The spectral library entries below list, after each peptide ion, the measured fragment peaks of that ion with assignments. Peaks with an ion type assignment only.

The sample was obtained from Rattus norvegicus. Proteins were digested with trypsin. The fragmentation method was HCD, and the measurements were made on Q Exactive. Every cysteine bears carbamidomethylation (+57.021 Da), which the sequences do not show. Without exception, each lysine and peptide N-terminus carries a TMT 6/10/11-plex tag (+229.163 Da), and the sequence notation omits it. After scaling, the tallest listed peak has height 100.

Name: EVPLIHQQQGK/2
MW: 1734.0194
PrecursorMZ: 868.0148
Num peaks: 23
110.071 6 imm(H)
211.144 8 int PL
230.170 50 whole tag
331.218 27 a(1)
359.212 100 b(1)
376.275 11 y(1)
430.286 28 a(2)
433.297 8 y(2)
458.279 56 b(2)
555.331 18 b(3)
561.354 19 y(3)
640.420 7 a(4)
668.417 40 b(4)
672.385 6 y(4)-NH3
689.414 25 y(4)
753.509 5 a(5)
781.502 22 b(5)
800.443 9 y(5)-NH3
817.470 24 y(5)
918.565 8 b(6)
954.530 27 y(6)
1067.617 7 y(7)
1277.749 26 y(9)
Match probability: 99%

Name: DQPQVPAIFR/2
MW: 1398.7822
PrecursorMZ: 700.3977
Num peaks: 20
120.081 70 imm(F)
169.097 12 int PA
175.118 44 y(1)
226.119 13 int QP
230.170 77 whole tag
282.180 12 int PAI
305.161 11 y(2)-NH3
345.197 100 b(1)
445.261 43 a(2)
473.256 71 b(2)
586.335 30 y(5)-NH3
603.361 42 y(5)
670.372 13 a(4)
698.365 70 b(4)
769.436 14 a(5)
797.435 59 b(5)
927.539 94 y(8)
965.524 29 b(7)
1038.566 26 y(9)-NH3
1055.598 97 y(9)
Match probability: 99%

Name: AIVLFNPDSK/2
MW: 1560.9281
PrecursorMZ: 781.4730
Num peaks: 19
120.081 16 imm(F)
230.170 98 whole tag
273.213 27 a(1)
301.207 89 b(1)
376.276 29 y(1)
386.295 23 a(2)
414.291 100 b(2)
463.307 94 y(2)
485.362 6 a(3)
513.359 90 b(3)
578.332 5 y(3)
626.444 57 b(4)
675.386 72 y(4)
773.514 28 b(5)
789.427 23 y(5)
887.548 20 b(6)
936.496 28 y(6)
1049.577 19 y(7)
1148.641 19 y(8)
Match probability: 99%

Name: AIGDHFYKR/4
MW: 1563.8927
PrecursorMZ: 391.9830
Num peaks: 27
110.072 100 imm(H)
112.087 5 imm(R-NH3)
120.081 20 imm(F)
136.076 7 imm(Y)
158.092 4 y(1)-NH3
175.119 21 y(1)
230.170 32 whole tag
266.692 5 y(2)²⁺
273.212 13 a(1)
301.207 31 b(1)
327.194 12 y(5)³⁺
348.224 22 y(3)²⁺
353.197 8 b(5)-H2O²⁺
362.202 8 b(5)²⁺
386.296 5 a(2)
387.477 14 p-H2O⁴⁺
387.729 7 p-H2O⁴⁺ isotope
414.291 7 b(2)
421.758 85 y(4)²⁺
471.314 12 b(3)
490.288 17 y(5)²⁺
515.352 6 y(2)-NH3
547.800 4 y(6)²⁺
567.306 2 y(7)-H2O²⁺
576.312 9 y(7)²⁺
586.340 54 b(4)
678.411 5 y(3)-NH3
Match probability: 90%